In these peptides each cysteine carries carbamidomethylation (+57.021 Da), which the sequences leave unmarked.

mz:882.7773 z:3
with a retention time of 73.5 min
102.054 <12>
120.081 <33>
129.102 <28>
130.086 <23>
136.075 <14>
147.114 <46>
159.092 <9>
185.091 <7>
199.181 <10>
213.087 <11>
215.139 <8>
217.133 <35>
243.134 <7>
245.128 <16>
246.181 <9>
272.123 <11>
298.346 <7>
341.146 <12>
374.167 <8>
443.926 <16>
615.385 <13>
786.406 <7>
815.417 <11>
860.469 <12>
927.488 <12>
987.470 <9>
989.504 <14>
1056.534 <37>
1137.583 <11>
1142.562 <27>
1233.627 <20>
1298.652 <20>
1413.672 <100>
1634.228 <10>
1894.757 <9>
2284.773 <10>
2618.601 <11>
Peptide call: DGVSVAREIELEDPFENMGAQLVK [fairly high, 90%]
Elemental formula: C114H184N30O40S; Intensity explained: 74%; Cleavages seen: 10 of 23; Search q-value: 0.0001; Source protein: Chaperonin GroEL (groL, A0A0B7GQ81); Protein positions: 51-74
Peak assignments:
147.114  y1
246.181  y2
615.385  y6
860.469  y8
989.504  y9
1233.627  y11
272.123  b3
927.488  b9
1056.534  b10
1298.652  b12
1413.672  b13
129.102  y1-H2O
130.086  y1-NH3
341.146  b4-H2O
185.091  internal DP-CO
213.087  internal DP
215.139  internal EI-CO
217.133  internal PF-CO
243.134  internal EI
245.128  internal PF
102.054  imm E
120.081  imm F

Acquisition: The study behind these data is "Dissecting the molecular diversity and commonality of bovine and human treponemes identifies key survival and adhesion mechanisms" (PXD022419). The sample: material: cell pellet. Digested with trypsin. Acquisition instrument: Q Exactive.